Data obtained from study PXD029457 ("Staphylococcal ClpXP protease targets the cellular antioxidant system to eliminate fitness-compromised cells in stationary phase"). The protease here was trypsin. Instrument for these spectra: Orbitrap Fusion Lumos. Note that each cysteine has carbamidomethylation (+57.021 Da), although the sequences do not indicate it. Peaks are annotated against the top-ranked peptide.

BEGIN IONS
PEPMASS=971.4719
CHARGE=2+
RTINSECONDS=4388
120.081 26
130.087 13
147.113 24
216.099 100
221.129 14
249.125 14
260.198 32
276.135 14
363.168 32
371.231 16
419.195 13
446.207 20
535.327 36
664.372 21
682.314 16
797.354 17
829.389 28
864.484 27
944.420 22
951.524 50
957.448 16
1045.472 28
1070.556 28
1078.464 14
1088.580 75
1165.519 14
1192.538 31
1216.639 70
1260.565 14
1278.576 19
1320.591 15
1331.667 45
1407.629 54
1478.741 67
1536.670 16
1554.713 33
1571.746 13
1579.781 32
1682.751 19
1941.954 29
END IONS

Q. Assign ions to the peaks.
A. 147.113 y1, 260.198 y2, 535.327 y4, 664.372 y5, 864.484 y7, 951.524 y8, 1088.580 y9, 1216.639 y11, 1331.667 y12, 1478.741 y13, 1579.781 y14, 216.099 b2, 363.168 b3, 1078.464 b10, 1278.576 b12, 1407.629 b13, 1682.751 b15, 130.087 y1-NH3, 371.231 y3-NH3, 446.207 b4-H2O, 1260.565 b12-H2O, 1536.670 b14-H2O, 1941.954 precursor, 221.129 FT-CO internal, 249.125 FT internal, 276.135 FQ internal, 120.081 Imm-F

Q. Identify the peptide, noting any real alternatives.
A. TNFTFDGAHSSLEFQIK
Chance of being right: 0.99

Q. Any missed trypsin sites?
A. Missed sites: 0.

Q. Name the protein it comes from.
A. UPF0312 protein SAV2687 (SAV2687, Q99QV4), residues 2 to 18.